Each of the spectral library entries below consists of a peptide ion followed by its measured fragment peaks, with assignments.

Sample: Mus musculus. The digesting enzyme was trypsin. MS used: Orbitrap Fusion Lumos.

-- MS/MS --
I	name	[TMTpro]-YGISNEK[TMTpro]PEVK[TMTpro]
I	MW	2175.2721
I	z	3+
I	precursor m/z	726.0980
"157.0968","18"
"167.0811","25"
"175.1073","10"
"175.1185","30"
"185.0916","29"
"230.1697","50"
"232.1766","12"
"262.1505","100"
"266.1494","32"
"284.1599","28"
"305.2139","52" [intact tag]
"323.2244","9"
"361.1826","72"
"388.2876","28"
"440.2824","13" [a1]
"451.3192","44" [y1]
"468.2770","20" [b1]
"525.2986","22" [b2]
"550.3882","15" [y2]
"638.3821","17" [b3]
"648.2939","14"
"776.4828","79" [y4]
"795.3627","44"
"839.4573","11" [b5]
"866.3996","75"
"870.4729","9"
"965.4681","64"
"968.4991","21" [b6]
"985.5266","16"
"1064.5354","20"
"1151.5703","26"
"1244.6794","34"
"1248.6211","26"
"1292.6396","28"
"1295.6510","19"
"1372.8115","10"
"1450.7666","14"
"1865.0333","21"
"1868.0396","10"
"2019.1542","47"
Confidence in the match: 99%

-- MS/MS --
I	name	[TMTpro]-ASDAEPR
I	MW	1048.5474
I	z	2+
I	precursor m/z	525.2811
"110.0710","3"
"112.0867","4" [imm(R-NH3)]
"115.0864","4"
"140.0816","5"
"158.0921","8" [y1-NH3]
"175.1187","33" [y1]
"212.1390","4"
"225.0867","3"
"230.1698","6"
"243.0972","8"
"254.1608","4" [y2-H2O]
"255.1448","27" [y2-NH3]
"262.1506","5"
"271.0921","9"
"272.1713","100" [y2]
"305.2140","4" [intact tag]
"348.2564","3" [a1]
"376.2510","8" [b1]
"472.2509","38" [y4]
"488.2457","13"
"562.3148","4"
"578.3098","27" [b3]
"637.3043","5"
"649.3469","13" [b4]
"708.3418","5"
"750.3940","7" [a5]
"778.3890","14" [b5]
"779.3782","7"
"820.3904","4"
"872.3947","3"
"874.4041","3"
"875.4066","3"
"876.4113","4"
"877.4107","8"
"889.4202","8"
"890.4199","16"
"892.4271","18"
"893.4313","18"
"894.4331","43"
"921.4274","4"
Confidence in the match: 99%

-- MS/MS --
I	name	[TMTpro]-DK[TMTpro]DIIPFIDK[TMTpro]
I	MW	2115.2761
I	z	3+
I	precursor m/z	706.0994
"110.0709","8"
"120.0804","20" [imm(F)]
"136.0753","10"
"175.1185","15"
"217.1331","11" [int(PF-CO)]
"230.1696","27"
"245.1278","10" [int(PF)]
"305.2140","22" [intact tag]
"388.2873","10"
"420.2407","11" [b1]
"451.3192","59" [y1]
"452.2826","7"
"522.3565","12"
"564.2939","8"
"566.3461","26" [y2]
"604.3620","7"
"635.3316","9"
"653.3573","10"
"679.4302","15" [y3]
"768.4301","8"
"783.4030","10"
"811.4462","7"
"812.4501","14"
"826.4993","11" [y4]
"856.4465","14"
"911.4413","12"
"912.4443","21"
"923.5484","52" [y5]
"925.5346","12"
"967.5688","100" [b3]
"1010.6241","8"
"1038.6176","19"
"1080.6528","53" [b4]
"1084.5590","44"
"1183.6282","23"
"1192.7325","8"
"1193.7377","22" [b5]
"1959.0156","32"
"1959.1606","7"
"2115.1370","8"
Confidence in the match: 99%